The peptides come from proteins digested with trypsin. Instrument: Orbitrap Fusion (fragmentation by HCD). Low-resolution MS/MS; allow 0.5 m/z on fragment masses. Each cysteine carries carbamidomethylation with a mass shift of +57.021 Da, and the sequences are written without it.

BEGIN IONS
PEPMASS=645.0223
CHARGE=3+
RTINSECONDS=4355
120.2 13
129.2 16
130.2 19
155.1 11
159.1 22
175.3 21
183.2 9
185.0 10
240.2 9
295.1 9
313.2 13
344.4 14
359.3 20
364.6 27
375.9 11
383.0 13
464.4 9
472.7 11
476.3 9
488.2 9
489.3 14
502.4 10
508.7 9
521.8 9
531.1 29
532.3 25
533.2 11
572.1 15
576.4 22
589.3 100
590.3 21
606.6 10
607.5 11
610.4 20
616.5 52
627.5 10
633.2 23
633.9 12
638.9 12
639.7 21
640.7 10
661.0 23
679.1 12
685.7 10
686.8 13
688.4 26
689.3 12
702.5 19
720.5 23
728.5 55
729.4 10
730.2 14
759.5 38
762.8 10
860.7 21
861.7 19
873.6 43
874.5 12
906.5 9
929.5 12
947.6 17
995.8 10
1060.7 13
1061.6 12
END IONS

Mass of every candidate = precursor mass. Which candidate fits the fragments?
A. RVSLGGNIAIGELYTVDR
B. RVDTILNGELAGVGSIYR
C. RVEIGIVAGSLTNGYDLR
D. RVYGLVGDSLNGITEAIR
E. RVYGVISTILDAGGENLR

D fits best.

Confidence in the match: high
Explained peaks: [(175.3, "y1"), (359.3, "y3"), (589.3, "y5"), (702.5, "y6"), (759.5, "y7"), (873.6, "y8"), (476.3, "b4"), (688.4, "b6"), (947.6, "b9"), (1060.7, "b10"), (531.1, "b10^2"), (616.5, "b12^2"), (728.5, "b7-NH3"), (929.5, "b9-H2O"), (590.3, "y5 13C"), (689.3, "b6 13C"), (874.5, "y8 13C")]